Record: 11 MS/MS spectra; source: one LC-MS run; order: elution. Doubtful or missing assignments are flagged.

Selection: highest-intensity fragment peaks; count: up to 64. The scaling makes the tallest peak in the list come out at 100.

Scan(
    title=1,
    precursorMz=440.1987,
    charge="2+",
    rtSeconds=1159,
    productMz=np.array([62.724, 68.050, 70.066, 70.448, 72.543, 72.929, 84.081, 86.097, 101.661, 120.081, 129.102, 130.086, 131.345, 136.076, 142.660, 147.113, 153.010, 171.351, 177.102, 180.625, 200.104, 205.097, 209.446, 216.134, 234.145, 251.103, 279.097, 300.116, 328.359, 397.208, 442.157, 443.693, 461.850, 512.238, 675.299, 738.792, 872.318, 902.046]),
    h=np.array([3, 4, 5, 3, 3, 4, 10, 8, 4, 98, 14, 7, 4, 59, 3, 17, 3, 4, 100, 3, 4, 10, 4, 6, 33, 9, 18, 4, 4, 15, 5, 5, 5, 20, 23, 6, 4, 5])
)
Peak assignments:
m/z 147.11: y1 +K
m/z 234.15: y2 +S
m/z 397.21: y3 +Y
m/z 512.24: y4 +D
m/z 675.30: y5 +Y
m/z 205.10: b2 +GF
m/z 129.10: y1-H2O
m/z 130.09: y1-NH3
m/z 216.13: y2-H2O
m/z 177.10: a2
m/z 251.10: internal-YS
m/z 279.10: internal-YD
m/z 84.08: immonium K-NH3
m/z 120.08: immonium F
m/z 136.08: immonium Y
Candidates, best first: {"GFYDYSK": 0.99}
Mods: none

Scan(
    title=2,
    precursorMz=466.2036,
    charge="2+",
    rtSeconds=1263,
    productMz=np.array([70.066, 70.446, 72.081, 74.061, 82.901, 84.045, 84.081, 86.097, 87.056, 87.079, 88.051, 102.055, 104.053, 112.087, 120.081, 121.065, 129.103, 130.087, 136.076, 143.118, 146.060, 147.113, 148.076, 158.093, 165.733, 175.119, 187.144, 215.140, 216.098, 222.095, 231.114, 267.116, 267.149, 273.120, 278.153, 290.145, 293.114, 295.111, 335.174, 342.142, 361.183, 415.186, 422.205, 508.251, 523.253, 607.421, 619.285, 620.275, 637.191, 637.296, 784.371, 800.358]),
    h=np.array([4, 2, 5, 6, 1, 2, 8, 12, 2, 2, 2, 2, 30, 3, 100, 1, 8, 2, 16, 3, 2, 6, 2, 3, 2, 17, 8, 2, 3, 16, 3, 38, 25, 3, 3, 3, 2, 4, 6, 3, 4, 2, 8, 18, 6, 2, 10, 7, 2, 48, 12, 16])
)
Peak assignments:
m/z 175.12: y1 +R
m/z 290.15: y2 +D
m/z 361.18: y3 +A
m/z 508.25: y4 +F
m/z 637.30: y5 +E
m/z 800.36: y6 +Y
m/z 295.11: b2 +MY
m/z 158.09: y1-NH3
m/z 273.12: y2-NH3
m/z 619.29: y5-H2O
m/z 267.12: a2
m/z 293.11: internal-YE
m/z 84.05: immonium E-H2O
m/z 102.06: immonium E
m/z 104.05: immonium M
m/z 112.09: immonium R-NH3
m/z 120.08: immonium F
m/z 136.08: immonium Y
Candidates, best first: {"MYEFADR": 0.99}
Mods: none

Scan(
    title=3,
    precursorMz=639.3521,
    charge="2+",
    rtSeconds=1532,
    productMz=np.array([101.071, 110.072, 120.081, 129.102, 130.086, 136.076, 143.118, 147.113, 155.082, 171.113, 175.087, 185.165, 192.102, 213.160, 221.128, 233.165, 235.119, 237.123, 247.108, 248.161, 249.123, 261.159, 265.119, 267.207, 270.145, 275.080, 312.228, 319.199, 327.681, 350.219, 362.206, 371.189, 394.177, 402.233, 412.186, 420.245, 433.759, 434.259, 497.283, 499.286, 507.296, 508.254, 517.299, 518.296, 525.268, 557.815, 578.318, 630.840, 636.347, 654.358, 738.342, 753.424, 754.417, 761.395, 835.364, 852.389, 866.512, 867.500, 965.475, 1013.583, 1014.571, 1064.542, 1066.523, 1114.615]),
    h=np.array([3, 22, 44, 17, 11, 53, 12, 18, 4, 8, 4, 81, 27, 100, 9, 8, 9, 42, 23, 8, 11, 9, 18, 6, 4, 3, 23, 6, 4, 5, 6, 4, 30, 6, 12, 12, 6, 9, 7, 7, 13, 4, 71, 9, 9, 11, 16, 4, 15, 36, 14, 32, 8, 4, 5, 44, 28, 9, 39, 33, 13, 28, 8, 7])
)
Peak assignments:
m/z 147.11: y1 +K
m/z 248.16: y2 +T
m/z 319.20: y3 +A
m/z 420.25: y4 +T
m/z 517.30: y5 +P
m/z 654.36: y6 +H
m/z 327.68: y6++
m/z 753.42: y7 +V
m/z 866.51: y8 +L
m/z 433.76: y8++
m/z 1013.58: y9 +F
m/z 507.30: y9++
m/z 1114.62: y10 +T
m/z 557.82: y10++
m/z 265.12: b2 +YT
m/z 412.19: b3 +F
m/z 525.27: b4 +L
m/z 761.40: b6 +VH
m/z 129.10: y1-H2O
m/z 130.09: y1-NH3
m/z 402.23: y4-H2O
m/z 499.29: y5-H2O
m/z 636.35: y6-H2O
m/z 247.11: b2-H2O
m/z 394.18: b3-H2O
m/z 237.12: a2
m/z 630.84: precursor-NH3++
m/z 221.13: internal-TF-CO
m/z 233.17: internal-FL-CO
m/z 235.12: internal-HP
m/z 249.12: internal-TF
m/z 261.16: internal-FL
m/z 270.15: internal-PTA
m/z 350.22: internal-LVH
m/z 362.21: internal-TFL
m/z 371.19: internal-PTAT
m/z 110.07: immonium H
m/z 120.08: immonium F
m/z 136.08: immonium Y
Candidates, best first: {"YTFLVHPTATK": 0.99}
Mods: none
Probable co-eluting peptide: VLVINC(+57.02)GSSSLK [z=2] - b2 213.16, b3 312.23, y4 434.26, y6 578.32, y7 738.34, y8 852.39, y9 965.48, y10 1064.54

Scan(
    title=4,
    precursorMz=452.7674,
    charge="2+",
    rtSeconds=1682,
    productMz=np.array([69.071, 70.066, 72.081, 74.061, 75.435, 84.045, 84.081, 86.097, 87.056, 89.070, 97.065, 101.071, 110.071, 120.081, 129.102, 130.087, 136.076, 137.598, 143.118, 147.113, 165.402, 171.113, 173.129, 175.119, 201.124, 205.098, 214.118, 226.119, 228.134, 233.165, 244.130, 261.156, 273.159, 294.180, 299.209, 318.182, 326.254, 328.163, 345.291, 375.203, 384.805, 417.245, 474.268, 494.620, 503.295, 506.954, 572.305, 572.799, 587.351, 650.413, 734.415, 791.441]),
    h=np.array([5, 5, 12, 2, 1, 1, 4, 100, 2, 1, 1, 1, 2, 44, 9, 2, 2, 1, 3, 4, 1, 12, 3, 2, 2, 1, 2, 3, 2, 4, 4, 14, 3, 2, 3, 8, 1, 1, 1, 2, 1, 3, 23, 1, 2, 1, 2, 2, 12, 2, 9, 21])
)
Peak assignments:
m/z 147.11: y1 +K
m/z 261.16: y2 +N
m/z 417.25: y4 +GV
m/z 474.27: y5 +G
m/z 587.35: y6 +L
m/z 294.18: y6++
m/z 734.42: y7 +F
m/z 791.44: y8 +G
m/z 171.11: b2 +IG
m/z 318.18: b3 +F
m/z 129.10: y1-H2O
m/z 130.09: y1-NH3
m/z 244.13: y2-NH3
m/z 143.12: a2
m/z 205.10: internal-GF
m/z 214.12: internal-VN
m/z 228.13: internal-LGG
m/z 328.16: internal-GGVN
m/z 375.20: internal-GFLG
m/z 72.08: immonium V
m/z 84.08: immonium K-NH3
m/z 86.10: immonium L/I
m/z 87.06: immonium N
m/z 120.08: immonium F
Candidates, best first: {"IGFLGGVNK": 0.99}
Mods: none

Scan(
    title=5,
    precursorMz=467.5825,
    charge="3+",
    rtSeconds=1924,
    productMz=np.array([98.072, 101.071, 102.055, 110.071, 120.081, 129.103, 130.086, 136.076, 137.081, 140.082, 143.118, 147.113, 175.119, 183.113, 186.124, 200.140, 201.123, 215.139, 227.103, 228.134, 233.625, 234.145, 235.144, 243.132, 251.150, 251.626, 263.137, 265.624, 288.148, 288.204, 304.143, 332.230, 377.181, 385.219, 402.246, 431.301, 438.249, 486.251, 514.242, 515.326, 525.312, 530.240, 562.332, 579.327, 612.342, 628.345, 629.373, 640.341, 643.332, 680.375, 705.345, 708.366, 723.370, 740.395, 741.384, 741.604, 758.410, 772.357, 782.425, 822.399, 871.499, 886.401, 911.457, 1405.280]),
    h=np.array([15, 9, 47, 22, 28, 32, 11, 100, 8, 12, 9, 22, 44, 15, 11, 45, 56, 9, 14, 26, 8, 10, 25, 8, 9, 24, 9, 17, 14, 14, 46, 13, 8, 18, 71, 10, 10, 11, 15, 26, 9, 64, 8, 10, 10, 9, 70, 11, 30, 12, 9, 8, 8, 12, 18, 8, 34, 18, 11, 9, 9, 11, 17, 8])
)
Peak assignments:
m/z 175.12: y1 +R
m/z 288.20: y2 +I
m/z 402.25: y3 +N
m/z 515.33: y4 +I
m/z 629.37: y5 +N
m/z 758.41: y6 +E
m/z 871.50: y7 +L
m/z 304.14: b2 +RM(+15.99)
m/z 530.24: b4 +PE
m/z 265.62: b4++
m/z 643.33: b5 +L
m/z 772.36: b6 +E
m/z 886.40: b7 +N
m/z 385.22: y3-NH3
m/z 612.34: y5-NH3
m/z 740.40: y6-H2O
m/z 741.38: y6-NH3
m/z 579.33: b5-CH4SO
m/z 708.37: b6-CH4SO
m/z 102.06: immonium E
Candidates, best first: {"RM(+15.99)PELENINIR": 0.99}
Mods: oxidation on M2

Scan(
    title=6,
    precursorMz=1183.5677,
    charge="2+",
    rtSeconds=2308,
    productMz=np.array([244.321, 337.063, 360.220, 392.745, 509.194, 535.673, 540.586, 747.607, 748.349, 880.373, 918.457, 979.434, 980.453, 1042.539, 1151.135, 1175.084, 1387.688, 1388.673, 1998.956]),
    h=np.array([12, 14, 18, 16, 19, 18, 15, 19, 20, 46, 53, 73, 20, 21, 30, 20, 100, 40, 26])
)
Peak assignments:
m/z 748.35: y7
m/z 918.46: y9 +AV
m/z 1387.69: y13
m/z 509.19: b4
m/z 880.37: b8
m/z 979.43: b9 +V
Candidates, best first: {"SEYEEGKGVPC(+57.02)LVAVEQDATGK": 0.60}

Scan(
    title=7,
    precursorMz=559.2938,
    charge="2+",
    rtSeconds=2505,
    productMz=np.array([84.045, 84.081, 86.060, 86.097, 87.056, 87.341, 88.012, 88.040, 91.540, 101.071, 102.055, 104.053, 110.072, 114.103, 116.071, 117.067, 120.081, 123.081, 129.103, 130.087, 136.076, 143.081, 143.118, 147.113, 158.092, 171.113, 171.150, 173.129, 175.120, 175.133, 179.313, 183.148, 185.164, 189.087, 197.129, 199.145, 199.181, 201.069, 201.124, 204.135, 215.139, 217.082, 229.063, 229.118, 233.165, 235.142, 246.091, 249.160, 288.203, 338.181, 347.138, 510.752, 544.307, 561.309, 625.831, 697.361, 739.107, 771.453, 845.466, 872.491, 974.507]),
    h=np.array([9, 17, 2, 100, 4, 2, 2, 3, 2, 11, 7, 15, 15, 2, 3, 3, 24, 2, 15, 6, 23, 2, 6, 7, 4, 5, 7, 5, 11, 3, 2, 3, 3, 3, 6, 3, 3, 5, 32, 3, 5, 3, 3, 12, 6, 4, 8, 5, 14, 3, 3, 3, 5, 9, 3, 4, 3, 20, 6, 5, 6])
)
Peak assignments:
m/z 175.12: y1 +R
m/z 288.20: y2 +I
m/z 561.31: y4 +SW
m/z 771.45: y6 +PI
m/z 872.49: y7 +T
m/z 246.09: b2 +MN
m/z 347.14: b3 +T
m/z 158.09: y1-NH3
m/z 229.06: b2-NH3
m/z 86.10: immonium L/I
m/z 87.06: immonium N
m/z 104.05: immonium M
Candidates, best first: {"MNTPISWIR": 0.95}
Mods: none

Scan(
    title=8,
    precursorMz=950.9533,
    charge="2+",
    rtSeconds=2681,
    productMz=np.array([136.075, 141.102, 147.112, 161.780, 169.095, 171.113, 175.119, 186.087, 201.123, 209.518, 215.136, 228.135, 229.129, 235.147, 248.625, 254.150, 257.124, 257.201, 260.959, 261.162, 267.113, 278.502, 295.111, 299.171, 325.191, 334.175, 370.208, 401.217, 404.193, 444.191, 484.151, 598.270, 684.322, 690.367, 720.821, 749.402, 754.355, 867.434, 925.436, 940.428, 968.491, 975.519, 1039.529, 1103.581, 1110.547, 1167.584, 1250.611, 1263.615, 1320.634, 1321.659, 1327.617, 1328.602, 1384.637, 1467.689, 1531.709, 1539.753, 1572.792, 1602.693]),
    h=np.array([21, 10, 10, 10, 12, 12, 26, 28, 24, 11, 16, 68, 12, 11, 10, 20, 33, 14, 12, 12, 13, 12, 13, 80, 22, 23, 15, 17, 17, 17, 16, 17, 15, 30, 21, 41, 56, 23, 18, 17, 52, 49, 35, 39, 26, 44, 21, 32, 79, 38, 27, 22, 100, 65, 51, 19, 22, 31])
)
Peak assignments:
m/z 175.12: y1 +R
m/z 598.27: y4 +M(+15.99)FE
m/z 754.36: y6 +GV
m/z 867.43: y7 +I
m/z 968.49: y8 +T
m/z 1039.53: y9 +A
m/z 1167.58: y11 +GA
m/z 1327.62: y12 +C(+57.02)
m/z 1384.64: y13 +G
m/z 1531.71: y14 +F
m/z 228.14: b2 +IN
m/z 299.17: b3 +A
m/z 370.21: b4 +A
m/z 1103.58: y11-CH4SO
m/z 1263.62: y12-CH4SO
m/z 1320.63: y13-CH4SO
m/z 257.12: internal-NAA
m/z 404.19: internal-NAAF
Candidates, best first: {"INAAFGC(+57.02)GAATIGVM(+15.99)FER": 0.90}
Mods: carbamidomethylation on C7 and oxidation on M15

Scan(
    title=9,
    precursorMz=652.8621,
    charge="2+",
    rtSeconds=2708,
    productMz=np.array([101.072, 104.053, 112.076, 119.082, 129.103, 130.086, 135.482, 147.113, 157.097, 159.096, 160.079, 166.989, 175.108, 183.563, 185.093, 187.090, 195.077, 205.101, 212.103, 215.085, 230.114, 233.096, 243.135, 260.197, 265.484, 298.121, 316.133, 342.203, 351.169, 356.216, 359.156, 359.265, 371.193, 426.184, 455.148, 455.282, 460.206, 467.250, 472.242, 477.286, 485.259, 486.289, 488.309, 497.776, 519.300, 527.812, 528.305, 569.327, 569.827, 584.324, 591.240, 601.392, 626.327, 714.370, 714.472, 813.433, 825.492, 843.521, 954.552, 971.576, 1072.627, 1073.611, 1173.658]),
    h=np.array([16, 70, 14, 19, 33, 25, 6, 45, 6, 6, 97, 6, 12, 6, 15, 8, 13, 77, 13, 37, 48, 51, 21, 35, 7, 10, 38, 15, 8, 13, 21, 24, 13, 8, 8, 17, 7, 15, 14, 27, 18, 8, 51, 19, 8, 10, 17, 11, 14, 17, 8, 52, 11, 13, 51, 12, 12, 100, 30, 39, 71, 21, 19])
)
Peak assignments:
m/z 147.11: y1 +K
m/z 260.20: y2 +I
m/z 359.27: y3 +V
m/z 488.31: y4 +E
m/z 601.39: y5 +I
m/z 714.47: y6 +I
m/z 843.52: y7 +E
m/z 971.58: y8 +Q
m/z 486.29: y8++
m/z 1072.63: y9 +T
m/z 1173.66: y10 +T
m/z 233.10: b2 +MT
m/z 591.24: b5 +TQE
m/z 129.10: y1-H2O
m/z 130.09: y1-NH3
m/z 954.55: y8-NH3
m/z 477.29: y8-H2O++
m/z 527.81: y9-H2O++
m/z 528.31: y9-NH3++
m/z 215.09: b2-H2O
m/z 316.13: b3-H2O
m/z 205.10: a2
m/z 212.10: internal-TQ-H2O
m/z 230.11: internal-TQ
m/z 243.14: internal-EI
m/z 342.20: internal-IEV
m/z 356.22: internal-EII
m/z 359.16: internal-TQE
m/z 371.19: internal-QEI
m/z 460.21: internal-TTQE
m/z 472.24: internal-TQEI
m/z 485.26: internal-EIIE
m/z 101.07: immonium Q
m/z 104.05: immonium M
Candidates, best first: {"MTTQEIIEVIK": 0.99}
Mods: none

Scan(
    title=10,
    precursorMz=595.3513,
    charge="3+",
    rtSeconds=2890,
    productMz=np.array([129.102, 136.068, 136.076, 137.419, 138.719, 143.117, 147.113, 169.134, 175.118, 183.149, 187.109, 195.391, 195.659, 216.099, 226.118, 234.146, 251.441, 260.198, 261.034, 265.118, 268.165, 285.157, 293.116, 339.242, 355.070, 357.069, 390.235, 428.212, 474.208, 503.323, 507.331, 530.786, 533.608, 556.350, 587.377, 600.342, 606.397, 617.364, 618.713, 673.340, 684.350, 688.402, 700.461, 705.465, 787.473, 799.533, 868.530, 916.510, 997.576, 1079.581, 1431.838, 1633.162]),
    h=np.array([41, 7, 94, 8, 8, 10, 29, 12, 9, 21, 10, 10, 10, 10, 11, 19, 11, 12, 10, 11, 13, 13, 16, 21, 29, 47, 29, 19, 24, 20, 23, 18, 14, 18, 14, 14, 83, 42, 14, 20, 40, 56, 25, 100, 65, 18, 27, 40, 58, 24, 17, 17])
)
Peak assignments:
m/z 147.11: y1 +K
m/z 234.15: y2 +S
m/z 390.24: y4 +GV
m/z 503.32: y5 +L
m/z 617.36: y6 +N
m/z 688.40: y7 +A
m/z 787.47: y8 +V
m/z 916.51: y9 +E
m/z 1079.58: y10 +Y
m/z 339.24: b3 +KPI
m/z 507.33: b5 +PA
m/z 606.40: b6 +V
m/z 705.47: b7 +V
m/z 868.53: b8 +Y
m/z 997.58: b9 +E
m/z 129.10: y1-H2O
m/z 187.11: y4-NH3++
m/z 600.34: y6-NH3
m/z 265.12: internal-YE-CO
m/z 268.17: internal-PAV
m/z 285.16: internal-VAN
m/z 293.12: internal-YE
m/z 136.08: immonium Y
Candidates, best first: {"KPIPAVVYEVANLGVSK": 0.99}
Mods: none

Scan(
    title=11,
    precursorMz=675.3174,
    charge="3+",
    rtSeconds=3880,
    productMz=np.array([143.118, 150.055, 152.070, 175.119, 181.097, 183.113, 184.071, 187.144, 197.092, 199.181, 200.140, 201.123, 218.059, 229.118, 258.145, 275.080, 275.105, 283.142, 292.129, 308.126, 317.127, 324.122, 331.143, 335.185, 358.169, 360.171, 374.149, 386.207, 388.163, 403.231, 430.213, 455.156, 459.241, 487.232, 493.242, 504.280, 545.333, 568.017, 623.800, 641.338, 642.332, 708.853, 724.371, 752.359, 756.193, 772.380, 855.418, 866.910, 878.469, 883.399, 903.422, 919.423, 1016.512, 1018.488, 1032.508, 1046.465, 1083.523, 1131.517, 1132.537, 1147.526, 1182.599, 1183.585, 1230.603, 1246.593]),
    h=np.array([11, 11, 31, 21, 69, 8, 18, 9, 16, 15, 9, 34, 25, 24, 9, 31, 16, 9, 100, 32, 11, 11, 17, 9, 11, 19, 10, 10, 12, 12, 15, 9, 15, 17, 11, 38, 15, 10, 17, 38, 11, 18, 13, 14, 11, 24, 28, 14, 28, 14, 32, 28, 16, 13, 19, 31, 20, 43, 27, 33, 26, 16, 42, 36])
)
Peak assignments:
m/z 175.12: y1 +R
m/z 403.23: y3 +LD
m/z 504.28: y4 +T
m/z 641.34: y5 +H
m/z 772.38: y6 +M
m/z 1032.51: y8 +IM(+15.99)
m/z 1147.53: y9 +D
m/z 1246.59: y10 +V
m/z 623.80: y10++
m/z 708.85: y12++ +GI
m/z 866.91: y15++ +VGC(+57.02)
m/z 292.13: b2 +YQ
m/z 386.21: y3-NH3
m/z 855.42: y7-CH4SO
m/z 1083.52: y9-CH4SO
m/z 1182.60: y10-CH4SO
m/z 275.11: b2-NH3
m/z 430.21: b4-H2O
m/z 275.08: internal-GC(+57.02)G
m/z 317.13: internal-VGC(+57.02)
m/z 331.14: internal-C(+57.02)GI
m/z 374.15: internal-VGC(+57.02)G
m/z 388.16: internal-GC(+57.02)GI
Candidates, best first: {"YQVGC(+57.02)GIVDIM(+15.99)MHTLDR": 0.95}
Mods: carbamidomethylation on C5 and oxidation on M11

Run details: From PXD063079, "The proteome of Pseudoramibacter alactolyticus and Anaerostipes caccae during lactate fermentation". The study's record names Anaerostipes caccae and Pseudoramibacter alactolyticus. Proteomics of the chain-elongating bacteria Pseudoramibacter alactolyticus and Anaerostipes caccae grown on lactate with added acetate. For P. alactolyticus, the effect of leaving out acetate on the soluble proteome was also tested by comparing cultures grown on lactate with and without acetate. Recorded for this sample: material: cells; time: mid-exponential phase. Protease: trypsin. Tandem mass spectra were obtained on Q Exactive by means of HCD fragmentation.